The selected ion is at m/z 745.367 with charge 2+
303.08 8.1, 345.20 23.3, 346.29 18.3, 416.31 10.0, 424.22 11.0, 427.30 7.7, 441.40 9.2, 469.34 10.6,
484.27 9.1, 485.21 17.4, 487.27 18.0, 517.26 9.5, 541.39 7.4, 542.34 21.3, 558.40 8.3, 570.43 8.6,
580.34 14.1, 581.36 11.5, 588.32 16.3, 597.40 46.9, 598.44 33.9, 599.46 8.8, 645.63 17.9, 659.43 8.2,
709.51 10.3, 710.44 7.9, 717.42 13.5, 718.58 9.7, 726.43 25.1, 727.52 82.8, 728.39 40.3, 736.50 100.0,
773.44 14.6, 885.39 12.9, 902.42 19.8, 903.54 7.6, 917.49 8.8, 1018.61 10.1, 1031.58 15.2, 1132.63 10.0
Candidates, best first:
* QGTATEENATAIQR (99%)
Mods: none
Formula: C59H100N20O25
Matched intensity: 36%
Backbone bonds with an ion: 7 of 13
Termini: one end was not made by the enzyme
What each peak is: y2 at 303.08, y3 at 416.31, y4 at 487.27, y6 at 659.43, y7 at 773.44, y9 at 1031.58, y10 at 1132.63, b7 at 717.42, y4-H2O at 469.34, b9-NH3 at 885.39, y5-H2O or b6-H2O at 570.43, b6 or y5 at 588.32, b9 or y8 at 902.42, prec-H2O 2+ at 736.50

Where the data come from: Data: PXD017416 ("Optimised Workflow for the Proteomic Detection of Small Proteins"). This one is from Bacillus subtilis subsp. subtilis str. 168. Experimental condition: strain: 168 trp+; material: cells (intracellular proteins); extract: Arg-C digest; method: LTQ Orbitrap Elite, CID. Fragment ions were generated by CID. The fragment scans are low resolution (about ±0.5 m/z).